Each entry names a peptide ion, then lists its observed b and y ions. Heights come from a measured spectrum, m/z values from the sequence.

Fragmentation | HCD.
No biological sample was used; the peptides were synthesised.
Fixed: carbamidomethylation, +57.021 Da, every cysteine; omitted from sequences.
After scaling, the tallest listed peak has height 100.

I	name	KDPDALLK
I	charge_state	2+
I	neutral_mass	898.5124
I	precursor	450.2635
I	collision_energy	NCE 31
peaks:
656.398, Intensität 100 = y6
147.113, Intensität 45 = y1
771.425, Intensität 28 = y7
244.129, Intensität 22 = b2
260.197, Intensität 17 = y2
640.330, Intensität 15 = b6
444.318, Intensität 15 = y4
328.703, Intensität 13 = y6++
753.414, Intensität 8 = b7
456.209, Intensität 6 = b4
373.281, Intensität 6 = y3
527.246, Intensität 4 = b5
559.345, Intensität 3 = y5
341.182, Intensität 1 = b3
320.669, Intensität 1 = b6++

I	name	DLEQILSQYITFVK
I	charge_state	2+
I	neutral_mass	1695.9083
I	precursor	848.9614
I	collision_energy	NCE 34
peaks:
229.118, Intensität 100 = b2
1098.619, Intensität 62 = y9
985.535, Intensität 57 = y8
147.113, Intensität 56 = y1
494.297, Intensität 54 = y4
358.161, Intensität 39 = b3
486.219, Intensität 38 = b4
393.250, Intensität 33 = y3
246.181, Intensität 23 = y2
770.445, Intensität 22 = y6
599.304, Intensität 21 = b5
1211.703, Intensität 20 = y10
607.381, Intensität 17 = y5
1339.762, Intensität 10 = y11
1451.742, Intensität 8 = b12

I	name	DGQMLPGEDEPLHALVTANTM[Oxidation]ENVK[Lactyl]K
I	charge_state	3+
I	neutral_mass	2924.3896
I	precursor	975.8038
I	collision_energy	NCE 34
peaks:
301.114, Intensität 100 = b3
347.229, Intensität 32 = y2
432.155, Intensität 25 = b4
147.113, Intensität 15 = y1
173.056, Intensität 14 = b2
1191.086, Intensität 10 = y21++
1223.594, Intensität 9 = y10
1506.783, Intensität 6 = y13
937.466, Intensität 6 = y7
1122.546, Intensität 5 = y9
836.418, Intensität 5 = y6

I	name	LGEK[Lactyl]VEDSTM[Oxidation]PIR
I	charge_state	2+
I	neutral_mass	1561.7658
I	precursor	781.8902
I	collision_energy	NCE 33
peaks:
964.440, Intensität 100 = y8
1063.509, Intensität 79 = y9
175.119, Intensität 66 = y1
385.256, Intensität 47 = y3
500.271, Intensität 44 = b4
835.398, Intensität 28 = y7
720.371, Intensität 28 = y6
300.155, Intensität 16 = b3
633.339, Intensität 14 = y5
171.113, Intensität 11 = b2
599.340, Intensität 11 = b5

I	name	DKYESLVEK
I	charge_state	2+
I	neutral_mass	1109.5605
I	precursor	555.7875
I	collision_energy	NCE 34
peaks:
867.446, Intensität 100 = y7
704.383, Intensität 43 = y6
147.113, Intensität 40 = y1
276.155, Intensität 30 = y2
244.129, Intensität 26 = b2
575.340, Intensität 25 = y5
375.224, Intensität 19 = y3
498.274, Intensität 15 = y8++
407.193, Intensität 14 = b3
736.351, Intensität 8 = b6
488.308, Intensität 6 = y4
536.235, Intensität 5 = b4
835.420, Intensität 5 = b7
623.267, Intensität 3 = b5
964.462, Intensität 2 = b8

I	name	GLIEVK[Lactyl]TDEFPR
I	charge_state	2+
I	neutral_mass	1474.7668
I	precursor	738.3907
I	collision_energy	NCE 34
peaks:
175.119, Intensität 100 = y1
171.113, Intensität 27 = b2
964.473, Intensität 24 = y7
764.357, Intensität 14 = y6
548.283, Intensität 12 = y4
1063.542, Intensität 12 = y8
1192.584, Intensität 9 = y9
284.197, Intensität 9 = b3
272.172, Intensität 8 = y2
663.310, Intensität 7 = y5
709.880, Intensität 5 = y11++

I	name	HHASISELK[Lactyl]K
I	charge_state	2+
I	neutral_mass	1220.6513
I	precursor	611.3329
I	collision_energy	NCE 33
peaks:
947.541, Intensität 100 = y8
275.125, Intensität 89 = b2
542.803, Intensität 63 = y9++
347.229, Intensität 49 = y2
875.437, Intensität 34 = b8
876.504, Intensität 34 = y7
147.113, Intensität 31 = y1
1084.600, Intensität 25 = y9
762.353, Intensität 15 = b7
460.313, Intensität 12 = y3
589.356, Intensität 9 = y4
676.388, Intensität 9 = y5
346.162, Intensität 8 = b3

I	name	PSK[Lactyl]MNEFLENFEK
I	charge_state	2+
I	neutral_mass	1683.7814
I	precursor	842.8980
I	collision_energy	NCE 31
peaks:
537.267, Intensität 100 = y4
1055.504, Intensität 90 = y8
147.113, Intensität 75 = y1
1300.588, Intensität 68 = y10
666.309, Intensität 66 = y5
1169.547, Intensität 66 = y9
926.462, Intensität 56 = y7
779.393, Intensität 55 = y6
516.249, Intensität 47 = b4
385.208, Intensität 40 = b3
423.224, Intensität 40 = y3
276.155, Intensität 30 = y2
453.705, Intensität 24 = b7++
906.403, Intensität 22 = b7
185.092, Intensität 16 = b2
1587.736, Intensität 13 = y12
759.334, Intensität 11 = b6
705.324, Intensität 9 = b11++
750.856, Intensität 9 = y11++
1019.487, Intensität 5 = b8
1500.704, Intensität 4 = y11
1262.572, Intensität 4 = b10

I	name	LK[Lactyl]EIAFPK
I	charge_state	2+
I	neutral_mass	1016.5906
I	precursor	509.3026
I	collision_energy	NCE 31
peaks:
244.166, Intensität 100 = y2
704.398, Intensität 71 = y6
314.207, Intensität 58 = b2
904.514, Intensität 37 = y7
443.250, Intensität 28 = b3
391.234, Intensität 21 = y3
147.113, Intensität 21 = y1
575.355, Intensität 21 = y5
452.761, Intensität 17 = y7++
462.271, Intensität 16 = y4
627.371, Intensität 7 = b5
774.440, Intensität 4 = b6
556.334, Intensität 4 = b4
288.181, Intensität 1 = y5++
436.250, Intensität 1 = b7++